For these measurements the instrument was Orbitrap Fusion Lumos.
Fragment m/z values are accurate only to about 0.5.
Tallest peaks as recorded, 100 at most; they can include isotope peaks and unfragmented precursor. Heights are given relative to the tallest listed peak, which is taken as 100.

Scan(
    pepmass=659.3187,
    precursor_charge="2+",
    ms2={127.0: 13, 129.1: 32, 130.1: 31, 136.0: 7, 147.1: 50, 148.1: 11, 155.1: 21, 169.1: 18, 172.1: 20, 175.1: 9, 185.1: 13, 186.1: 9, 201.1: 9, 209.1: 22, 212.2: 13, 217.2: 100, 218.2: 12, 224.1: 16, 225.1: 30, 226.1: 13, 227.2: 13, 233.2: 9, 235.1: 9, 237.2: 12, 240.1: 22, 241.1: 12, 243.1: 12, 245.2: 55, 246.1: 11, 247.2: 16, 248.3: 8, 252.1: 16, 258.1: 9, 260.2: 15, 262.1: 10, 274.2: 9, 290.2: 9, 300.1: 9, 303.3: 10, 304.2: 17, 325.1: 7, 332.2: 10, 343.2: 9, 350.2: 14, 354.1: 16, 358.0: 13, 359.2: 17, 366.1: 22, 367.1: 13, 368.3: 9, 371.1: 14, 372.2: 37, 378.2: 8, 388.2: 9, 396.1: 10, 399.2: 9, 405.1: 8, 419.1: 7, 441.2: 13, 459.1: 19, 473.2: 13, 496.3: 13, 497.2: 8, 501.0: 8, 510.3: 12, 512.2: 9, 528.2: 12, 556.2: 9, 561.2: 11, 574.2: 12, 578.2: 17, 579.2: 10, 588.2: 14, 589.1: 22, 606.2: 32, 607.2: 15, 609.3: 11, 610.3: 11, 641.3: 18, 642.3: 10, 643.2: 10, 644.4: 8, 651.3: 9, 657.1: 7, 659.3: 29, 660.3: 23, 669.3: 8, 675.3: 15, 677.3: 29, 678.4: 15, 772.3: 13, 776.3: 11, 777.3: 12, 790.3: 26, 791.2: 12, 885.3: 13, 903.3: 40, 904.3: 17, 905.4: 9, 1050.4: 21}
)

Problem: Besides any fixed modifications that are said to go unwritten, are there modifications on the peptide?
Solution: Yes, this peptide has phosphorylation on S8.

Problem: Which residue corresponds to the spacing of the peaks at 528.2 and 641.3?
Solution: The residue mass of leucine or isoleucine (L/I) is 113.1, which matches the gap of 113.1.

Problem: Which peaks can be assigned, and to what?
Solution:
| m/z | ion |
|---|---|
| 147.1 | y(1) +K |
| 260.2 | y(2) +L |
| 574.2 | y(4) +S[Phospho]F |
| 677.3 | y(5) +C |
| 790.3 | y(6) +I |
| 903.3 | y(7) +I |
| 201.1 | b(2) +EA |
| 300.1 | b(3) +V |
| 528.2 | b(5) +DI |
| 641.3 | b(6) +I |
| 129.1 | y(1)-H2O |
| 243.1 | y(2)-NH3 |
| 556.2 | y(4)-H2O |
| 772.3 | y(6)-H2O |
| 501.0 | y(8)-H2O²⁺ |
| 678.4 | y(5) M+1 |
| 791.2 | y(6) M+1 |
| 904.3 | y(7) M+1 |

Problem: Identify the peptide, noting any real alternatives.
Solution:
- EAVDIICS[Phospho]FLK (0.99)

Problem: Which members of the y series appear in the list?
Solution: y1, y2, y4, y5, y6 and y7.

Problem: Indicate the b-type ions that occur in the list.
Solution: b2, b3, b5 and b6.

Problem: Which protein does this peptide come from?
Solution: 2'-5'-oligoadenylate synthase 2 (Oas2, E9Q9A9), residues 407 to 417.